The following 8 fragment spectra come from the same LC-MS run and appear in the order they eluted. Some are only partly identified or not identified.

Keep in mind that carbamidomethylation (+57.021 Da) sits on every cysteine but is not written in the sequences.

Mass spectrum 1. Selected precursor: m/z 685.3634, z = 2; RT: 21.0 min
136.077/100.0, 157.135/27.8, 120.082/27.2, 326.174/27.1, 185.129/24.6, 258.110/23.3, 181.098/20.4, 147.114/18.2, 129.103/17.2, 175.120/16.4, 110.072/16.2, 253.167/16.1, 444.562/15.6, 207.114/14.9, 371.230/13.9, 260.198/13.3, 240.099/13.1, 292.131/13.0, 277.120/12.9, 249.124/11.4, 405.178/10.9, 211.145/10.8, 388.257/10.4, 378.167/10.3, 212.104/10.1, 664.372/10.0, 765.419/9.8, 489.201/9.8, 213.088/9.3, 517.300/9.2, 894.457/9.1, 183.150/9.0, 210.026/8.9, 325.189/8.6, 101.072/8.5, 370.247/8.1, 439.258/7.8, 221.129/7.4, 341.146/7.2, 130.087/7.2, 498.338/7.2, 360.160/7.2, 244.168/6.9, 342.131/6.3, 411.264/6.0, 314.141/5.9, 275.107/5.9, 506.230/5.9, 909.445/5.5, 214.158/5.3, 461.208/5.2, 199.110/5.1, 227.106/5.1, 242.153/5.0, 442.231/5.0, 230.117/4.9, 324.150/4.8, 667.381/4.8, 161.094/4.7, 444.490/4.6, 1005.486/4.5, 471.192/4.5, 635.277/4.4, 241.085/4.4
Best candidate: IAYQETFEQLK, almost certain
PTMs: none
Mass error: +14.4 ppm
Bond coverage: 8 of 10
Source protein: glutathione transferase (CSKR_111935, Q25595)
Order not fixed by the main ion series: I1-A2, Y3-Q4
Annotation:
mz,ion
101.072,imm Q
120.082,imm F
129.103,y1-H2O
130.087,y1-NH3
136.077,imm Y
147.114,y1
157.135,a2
185.129,b2
260.198,y2
360.160,ETF-H2O internal
370.247,y3-H2O
371.230,y3-NH3
378.167,ETF internal
388.257,y3
405.178,FEQ internal
506.230,QETF internal
517.300,y4
664.372,y5
765.419,y6
894.457,y7
1005.486,y8-NH3

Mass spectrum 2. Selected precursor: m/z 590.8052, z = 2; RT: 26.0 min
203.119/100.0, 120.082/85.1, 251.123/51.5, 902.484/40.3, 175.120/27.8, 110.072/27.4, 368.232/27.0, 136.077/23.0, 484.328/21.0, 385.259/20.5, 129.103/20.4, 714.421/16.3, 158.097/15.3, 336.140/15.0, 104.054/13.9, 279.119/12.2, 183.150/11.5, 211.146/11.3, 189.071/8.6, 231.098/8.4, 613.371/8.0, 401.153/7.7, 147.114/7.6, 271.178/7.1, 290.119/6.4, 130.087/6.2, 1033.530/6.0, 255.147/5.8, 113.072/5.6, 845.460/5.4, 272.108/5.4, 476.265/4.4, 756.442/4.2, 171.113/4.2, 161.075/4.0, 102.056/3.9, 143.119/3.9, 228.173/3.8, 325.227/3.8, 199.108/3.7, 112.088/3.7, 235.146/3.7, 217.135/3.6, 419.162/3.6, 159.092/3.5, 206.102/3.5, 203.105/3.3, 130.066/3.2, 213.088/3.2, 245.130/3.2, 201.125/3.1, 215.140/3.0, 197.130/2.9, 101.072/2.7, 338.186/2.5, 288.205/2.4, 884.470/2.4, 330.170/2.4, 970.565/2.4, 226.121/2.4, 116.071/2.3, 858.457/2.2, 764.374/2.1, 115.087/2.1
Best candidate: FMGMTEVPLR, almost certain
PTMs: none
Mass error: +15.1 ppm
Bond coverage: 9 of 9
Source protein: Myoferlin (CSKR_201251, A0A8T1MNR8)
Order not fixed by the main ion series: none
Annotation:
mz,ion
102.056,imm E
104.054,imm M
112.088,imm R-NH3
120.082,imm F
161.075,MG-CO internal
175.120,y1
183.150,PL-CO internal
189.071,MG internal
197.130,VP internal
203.105,TE-CO internal
211.146,PL internal
213.088,TE-H2O internal
231.098,TE internal
251.123,a2
271.178,y2-NH3
272.108,GMT-H2O internal
279.119,b2
288.205,y2
290.119,GMT internal
330.170,TEV internal
336.140,b3
368.232,y3-NH3
385.259,y3
419.162,GMTE internal
484.328,y4
613.371,y5
714.421,y6
845.460,y7
884.470,y8-H2O
902.484,y8
1033.530,y9

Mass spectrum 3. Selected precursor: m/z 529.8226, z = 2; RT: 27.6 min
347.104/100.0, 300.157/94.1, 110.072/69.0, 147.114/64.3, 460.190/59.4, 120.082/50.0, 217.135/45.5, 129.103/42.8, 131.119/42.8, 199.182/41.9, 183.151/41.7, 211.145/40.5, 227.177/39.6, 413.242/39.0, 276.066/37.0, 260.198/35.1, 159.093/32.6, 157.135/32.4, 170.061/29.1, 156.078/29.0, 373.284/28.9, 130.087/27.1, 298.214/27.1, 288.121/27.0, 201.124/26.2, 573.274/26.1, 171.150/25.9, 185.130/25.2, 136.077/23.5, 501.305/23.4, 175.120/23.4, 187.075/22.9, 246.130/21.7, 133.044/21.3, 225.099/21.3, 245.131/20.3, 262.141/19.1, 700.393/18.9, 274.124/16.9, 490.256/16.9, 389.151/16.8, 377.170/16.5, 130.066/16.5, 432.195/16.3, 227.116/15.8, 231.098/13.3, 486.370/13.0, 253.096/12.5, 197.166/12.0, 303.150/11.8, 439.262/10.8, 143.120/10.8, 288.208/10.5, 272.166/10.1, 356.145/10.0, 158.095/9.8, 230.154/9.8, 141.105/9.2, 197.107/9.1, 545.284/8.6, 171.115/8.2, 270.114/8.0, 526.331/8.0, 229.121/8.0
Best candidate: LCDALILIK, almost certain
PTMs: only the fixed ones
Mass error: +9.5 ppm
Bond coverage: 7 of 8
Order not fixed by the main ion series: L1-C2
Annotation:
mz,ion
129.103,y1-H2O
130.087,y1-NH3
133.044,imm C(cam)
147.114,y1
246.130,a2
260.198,y2
274.124,b2
373.284,y3
389.151,b3
432.195,a4
460.190,b4
486.370,y4
573.274,b5

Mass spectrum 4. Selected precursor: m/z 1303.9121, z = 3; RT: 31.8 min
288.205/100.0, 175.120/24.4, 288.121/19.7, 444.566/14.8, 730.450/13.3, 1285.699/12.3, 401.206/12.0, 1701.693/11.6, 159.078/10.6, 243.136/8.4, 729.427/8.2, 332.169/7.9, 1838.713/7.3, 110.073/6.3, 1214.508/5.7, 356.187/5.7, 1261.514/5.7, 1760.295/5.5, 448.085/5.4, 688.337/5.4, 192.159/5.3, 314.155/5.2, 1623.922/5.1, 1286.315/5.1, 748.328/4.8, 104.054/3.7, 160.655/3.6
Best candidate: TGELLVDVASDQTSCHNPFHGGYYPCGYTYEESR, about even
Annotation:
mz,ion
110.073,imm H
159.078,b2
175.120,y1
288.121,b3
401.206,b4
1261.514,y10
1701.693,y14

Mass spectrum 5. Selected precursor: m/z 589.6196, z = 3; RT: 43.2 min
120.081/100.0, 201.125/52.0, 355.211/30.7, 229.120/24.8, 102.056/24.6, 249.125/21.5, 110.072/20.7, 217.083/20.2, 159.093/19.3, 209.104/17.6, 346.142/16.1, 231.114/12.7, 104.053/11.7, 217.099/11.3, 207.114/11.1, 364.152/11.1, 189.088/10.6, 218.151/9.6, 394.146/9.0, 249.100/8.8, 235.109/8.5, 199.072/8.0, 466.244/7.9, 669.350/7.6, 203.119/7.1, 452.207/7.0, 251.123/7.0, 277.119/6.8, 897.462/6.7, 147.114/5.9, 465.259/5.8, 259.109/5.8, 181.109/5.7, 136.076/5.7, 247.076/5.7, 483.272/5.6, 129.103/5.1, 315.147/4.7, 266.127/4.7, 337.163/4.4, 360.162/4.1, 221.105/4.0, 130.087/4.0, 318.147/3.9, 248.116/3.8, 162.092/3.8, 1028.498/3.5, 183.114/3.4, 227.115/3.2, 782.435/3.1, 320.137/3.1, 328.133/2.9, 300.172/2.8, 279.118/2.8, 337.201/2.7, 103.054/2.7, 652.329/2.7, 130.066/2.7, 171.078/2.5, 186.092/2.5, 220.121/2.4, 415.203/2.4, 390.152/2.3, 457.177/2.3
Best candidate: VEFSEFMDLWQHAK, almost certain
PTMs: none
Mass error: +13.3 ppm
Bond coverage: 9 of 13
Order not fixed by the main ion series: V1-E2, F3-F6
Annotation:
mz,ion
102.056,imm E
104.053,imm M
110.072,imm H
120.081,imm F
129.103,y1-H2O
130.087,y1-NH3
147.114,y1
159.093,imm W
181.109,HA-CO internal
189.088,SE-CO internal
199.072,SE-H2O internal
201.125,a2
207.114,FS-CO internal
209.104,HA internal
217.083,SE internal
217.099,FS-H2O internal
218.151,y2
229.120,b2
235.109,FS internal
247.076,MD internal
249.125,EF-CO internal
251.123,FM-CO internal
259.109,EF-H2O internal
266.127,QH internal
277.119,EF internal
279.118,FM internal
300.172,LW internal
315.147,WQ internal
337.163,QHA internal
337.201,y3-H2O
346.142,EFS-H2O internal
355.211,y3
360.162,MDL internal
364.152,EFS internal
394.146,FMD internal
415.203,DLW internal
452.207,WQH internal
465.259,y4-H2O
466.244,y4-NH3
483.272,y4
652.329,y5-NH3
669.350,y5
782.435,y6
897.462,y7
1028.498,y8

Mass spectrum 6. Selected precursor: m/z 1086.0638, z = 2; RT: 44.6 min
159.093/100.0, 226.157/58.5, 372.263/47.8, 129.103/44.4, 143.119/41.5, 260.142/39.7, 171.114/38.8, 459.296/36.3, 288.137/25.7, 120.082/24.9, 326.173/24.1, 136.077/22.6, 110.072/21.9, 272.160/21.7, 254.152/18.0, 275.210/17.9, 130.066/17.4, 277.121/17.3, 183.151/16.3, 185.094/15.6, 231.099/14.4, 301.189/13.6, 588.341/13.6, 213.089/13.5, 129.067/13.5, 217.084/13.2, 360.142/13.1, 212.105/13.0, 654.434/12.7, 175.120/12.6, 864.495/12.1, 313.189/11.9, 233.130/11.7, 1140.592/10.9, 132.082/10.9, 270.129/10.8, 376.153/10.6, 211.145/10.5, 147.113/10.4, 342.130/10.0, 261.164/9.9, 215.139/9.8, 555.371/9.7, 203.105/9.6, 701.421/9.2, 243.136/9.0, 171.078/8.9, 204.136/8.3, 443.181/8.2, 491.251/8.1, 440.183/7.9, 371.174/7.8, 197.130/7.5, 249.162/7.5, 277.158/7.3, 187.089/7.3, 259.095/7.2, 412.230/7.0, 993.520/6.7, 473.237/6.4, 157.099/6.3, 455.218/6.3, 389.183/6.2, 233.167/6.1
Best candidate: GITWTEETLFEYLESPKK, almost certain
PTMs: none
Mass error: +13.6 ppm
Bond coverage: 11 of 17
Source protein: Cytochrome c (CSKR_102411, A0A419QF28)
Order not fixed by the main ion series: G1-I2, W4-L9
Annotation:
mz,ion
120.082,imm F
129.103,y1-H2O
136.077,imm Y
143.119,a2
147.113,y1
159.093,imm W
171.114,b2
254.152,b3-H2O
272.160,b3
275.210,y2
313.189,SPK internal
342.130,TEE-H2O internal
360.142,TEE internal
371.174,TWT-H2O internal
372.263,y3
389.183,TWT internal
440.183,FEY internal
459.296,y4
491.251,ETLF internal
588.341,y5
701.421,y6
864.495,y7
993.520,y8
1140.592,y9

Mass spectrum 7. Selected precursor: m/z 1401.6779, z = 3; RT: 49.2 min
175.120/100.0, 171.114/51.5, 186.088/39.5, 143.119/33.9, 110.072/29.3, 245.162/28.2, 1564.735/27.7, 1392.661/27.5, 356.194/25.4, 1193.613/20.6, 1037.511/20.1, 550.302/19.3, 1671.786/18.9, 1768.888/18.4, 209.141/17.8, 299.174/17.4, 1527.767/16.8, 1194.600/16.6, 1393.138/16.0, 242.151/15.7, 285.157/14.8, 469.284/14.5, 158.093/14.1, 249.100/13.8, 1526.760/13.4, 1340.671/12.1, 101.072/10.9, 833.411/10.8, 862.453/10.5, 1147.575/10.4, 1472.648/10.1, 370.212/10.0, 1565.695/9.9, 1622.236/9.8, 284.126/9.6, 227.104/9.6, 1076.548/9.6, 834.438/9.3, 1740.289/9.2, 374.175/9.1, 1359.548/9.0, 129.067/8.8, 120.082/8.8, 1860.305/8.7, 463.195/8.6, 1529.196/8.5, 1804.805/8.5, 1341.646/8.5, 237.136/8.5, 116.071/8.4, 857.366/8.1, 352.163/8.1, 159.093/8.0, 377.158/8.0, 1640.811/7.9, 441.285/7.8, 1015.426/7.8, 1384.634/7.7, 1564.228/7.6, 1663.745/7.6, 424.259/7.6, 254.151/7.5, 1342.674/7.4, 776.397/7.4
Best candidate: AVGQLQQHVDAICPPSMRDESDEIWFGVGFGPEFLDR, highly likely
PTMs: only the fixed ones
Mass error: +11.7 ppm
Bond coverage: 15 of 36
Source protein: Dye-decolorizing peroxidase YfeX (CSKR_106515, A0A419PJB7)
Order not fixed by the main ion series: A1-V2, G3-Q4, Q6-H8, V9-D10, I12-D22, E23-I24, G27-V28, G29-F30, P32-E33, F34-D36
Annotation:
mz,ion
101.072,imm Q
110.072,imm H
120.082,imm F
143.119,a2
158.093,y1-NH3
159.093,imm W
171.114,b2
175.120,y1
186.088,GQ internal
209.141,HV-CO internal
227.104,PE internal
237.136,HV internal
242.151,QL internal
284.126,GPE internal
285.157,VGQ internal
299.174,GQL internal
352.163,HVD internal
356.194,b4
370.212,QLQ internal
374.175,PEF internal
441.285,a5
469.284,b5
550.302,y4
776.397,y6
833.411,y7
862.453,b8
1037.511,y9
1076.548,b10
1147.575,b11
1193.613,y11
1340.671,y12
1526.760,y13
1527.767,y13+i
1564.228,y27(2+)
1768.888,y15

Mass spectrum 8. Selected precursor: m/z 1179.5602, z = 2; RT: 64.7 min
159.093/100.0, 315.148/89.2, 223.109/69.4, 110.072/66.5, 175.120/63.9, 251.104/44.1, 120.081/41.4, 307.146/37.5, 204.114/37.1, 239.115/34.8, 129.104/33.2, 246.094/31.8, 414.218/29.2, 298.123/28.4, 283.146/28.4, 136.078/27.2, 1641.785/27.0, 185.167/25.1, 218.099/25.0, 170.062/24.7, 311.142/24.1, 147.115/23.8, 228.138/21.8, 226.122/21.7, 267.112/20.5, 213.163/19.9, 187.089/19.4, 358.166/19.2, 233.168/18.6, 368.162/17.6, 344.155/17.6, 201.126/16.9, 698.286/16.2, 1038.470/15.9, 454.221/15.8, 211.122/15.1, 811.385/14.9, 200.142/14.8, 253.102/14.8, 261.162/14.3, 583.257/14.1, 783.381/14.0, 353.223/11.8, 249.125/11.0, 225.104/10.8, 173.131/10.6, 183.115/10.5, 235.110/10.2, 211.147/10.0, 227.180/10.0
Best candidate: WQVLFDADDSGVITLDEFCK, highly likely
PTMs: only the fixed ones
Mass error: +7.3 ppm
Bond coverage: 6 of 19
Source protein: Tegument antigen (CLF_103886, G7YAJ7)
Order not fixed by the main ion series: W1-Q2, L4-L15, E17-F18
Annotation:
mz,ion
120.081,imm F
129.104,y1-H2O
147.115,y1
159.093,imm W
298.123,b2-NH3
307.146,y2
315.148,b2
358.166,LDE internal
414.218,b3
583.257,y4
698.286,y5

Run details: Species listed for the study: Rattus norvegicus and Clonorchis sinensis. Proteins in urea lysis buffer were acetone precipitated, reduced, alkylated and trypsin digested, then desalted on Strata X SPE. NanoLC (EASY-nLC 1000, C18) coupled to an LTQ Orbitrap Elite, data-dependent top-20 HCD. Recorded for this sample: time: adult stage. Digestion of the proteins employed trypsin. Data were collected on LTQ Orbitrap Elite.